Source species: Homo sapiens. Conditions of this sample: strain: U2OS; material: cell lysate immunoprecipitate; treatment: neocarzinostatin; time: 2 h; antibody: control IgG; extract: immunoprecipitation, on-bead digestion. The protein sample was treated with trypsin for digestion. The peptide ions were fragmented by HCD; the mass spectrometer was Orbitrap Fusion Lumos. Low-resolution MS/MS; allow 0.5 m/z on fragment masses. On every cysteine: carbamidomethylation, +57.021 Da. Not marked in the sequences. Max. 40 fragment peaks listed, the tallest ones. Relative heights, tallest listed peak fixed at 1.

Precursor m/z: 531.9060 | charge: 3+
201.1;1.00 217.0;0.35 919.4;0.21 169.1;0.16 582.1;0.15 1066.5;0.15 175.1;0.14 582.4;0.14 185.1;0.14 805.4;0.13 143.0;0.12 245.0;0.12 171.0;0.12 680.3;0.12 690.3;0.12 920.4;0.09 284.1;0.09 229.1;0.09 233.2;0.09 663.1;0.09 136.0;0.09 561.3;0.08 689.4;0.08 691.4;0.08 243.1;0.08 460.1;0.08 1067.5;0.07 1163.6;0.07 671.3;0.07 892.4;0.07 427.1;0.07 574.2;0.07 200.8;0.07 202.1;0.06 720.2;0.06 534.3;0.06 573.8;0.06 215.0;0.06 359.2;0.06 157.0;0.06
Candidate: DLSDPFNDEEKER
P(correct): 99%
Formula: C66H100N18O28
Calculated mass: 1592.6954 Da
Intensity explained: 56%
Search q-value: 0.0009
Protein's organism: Homo sapiens
Precursor neutral mass: 1592.696 Da
Residues whose order the peaks leave open: D1-L2, K11-E12
Fragment annotation: 175.1: y(1), 201.1: a(2), 217.0: y(3)^2, 229.1: b(2), 427.1: y(10)^3, 460.1: y(7)^2, 561.3: y(4), 582.4: y(9)^2, 690.3: y(5), 805.4: y(6), 919.4: y(7), 920.4: y(7)+i, 1066.5: y(8), 1067.5: y(8)+i, 1163.6: y(9)